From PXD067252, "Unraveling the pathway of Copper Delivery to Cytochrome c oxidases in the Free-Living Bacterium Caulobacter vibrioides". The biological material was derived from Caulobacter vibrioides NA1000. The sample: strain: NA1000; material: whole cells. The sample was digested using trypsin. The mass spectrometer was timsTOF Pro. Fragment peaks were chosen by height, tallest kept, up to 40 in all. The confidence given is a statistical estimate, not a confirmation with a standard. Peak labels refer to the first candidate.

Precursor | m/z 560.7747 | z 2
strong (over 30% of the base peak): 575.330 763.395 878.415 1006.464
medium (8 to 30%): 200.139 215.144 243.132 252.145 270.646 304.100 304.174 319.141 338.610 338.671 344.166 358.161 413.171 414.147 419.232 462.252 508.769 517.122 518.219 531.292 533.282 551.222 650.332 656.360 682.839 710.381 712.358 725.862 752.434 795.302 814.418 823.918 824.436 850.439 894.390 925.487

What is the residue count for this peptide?
Its length is 9 residues.

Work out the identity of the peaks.
462.252 is y3; 575.330 is y4; 763.395 is y6; 878.415 is y7; 243.132 is b2; 358.161 is b3; 344.166 is y2-NH3

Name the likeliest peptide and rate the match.
LEDGMLTWR, high

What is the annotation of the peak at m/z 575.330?
At m/z 575.330 the ion is y4, which denotes the last 4 residues (LTWR), charge 1+.

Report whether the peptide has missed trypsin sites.
No missed sites.

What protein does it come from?
Phosphogluconate dehydratase (edd, A0A0H3CB86), residues 389 to 397.